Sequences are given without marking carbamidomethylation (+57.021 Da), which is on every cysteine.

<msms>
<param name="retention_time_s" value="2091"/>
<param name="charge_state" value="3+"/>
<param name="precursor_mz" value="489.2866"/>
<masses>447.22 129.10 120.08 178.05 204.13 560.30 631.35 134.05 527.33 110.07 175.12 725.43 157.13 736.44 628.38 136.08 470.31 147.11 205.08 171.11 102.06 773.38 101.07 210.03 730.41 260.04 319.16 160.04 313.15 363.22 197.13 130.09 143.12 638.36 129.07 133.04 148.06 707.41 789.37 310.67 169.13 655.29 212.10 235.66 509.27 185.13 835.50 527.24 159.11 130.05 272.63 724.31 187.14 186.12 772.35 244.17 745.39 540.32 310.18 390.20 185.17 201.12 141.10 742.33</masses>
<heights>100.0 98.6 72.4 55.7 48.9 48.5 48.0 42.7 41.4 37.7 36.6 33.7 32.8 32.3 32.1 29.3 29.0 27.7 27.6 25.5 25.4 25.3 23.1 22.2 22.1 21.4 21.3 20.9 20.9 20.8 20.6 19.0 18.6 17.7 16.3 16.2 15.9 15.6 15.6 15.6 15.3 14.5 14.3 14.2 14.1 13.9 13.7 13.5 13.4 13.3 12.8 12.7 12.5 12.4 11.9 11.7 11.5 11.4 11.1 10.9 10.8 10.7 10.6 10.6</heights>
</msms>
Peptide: VKPNTPVVAIGADGK
Confidence: confident, 99%
Molecular formula: C65H112N18O20 | Theoretical neutral mass: 1464.8300 Da | Bond coverage: 8 of 14 | Neutral mass: 1464.838 Da
Matched peaks:
129.10	y1-H2O
130.09	y1-NH3
147.11	y1
186.12	y2-H2O
204.13	y2
310.18	b6-H2O²⁺
310.67	b6-NH3²⁺
313.15	internal PNT
390.20	y4
447.22	y5
509.27	internal PNTPV
540.32	b5
560.30	y6
631.35	y7
730.41	y8
736.44	b7
835.50	b8

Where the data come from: Digest: trypsin. Measured on Q Exactive (HCD).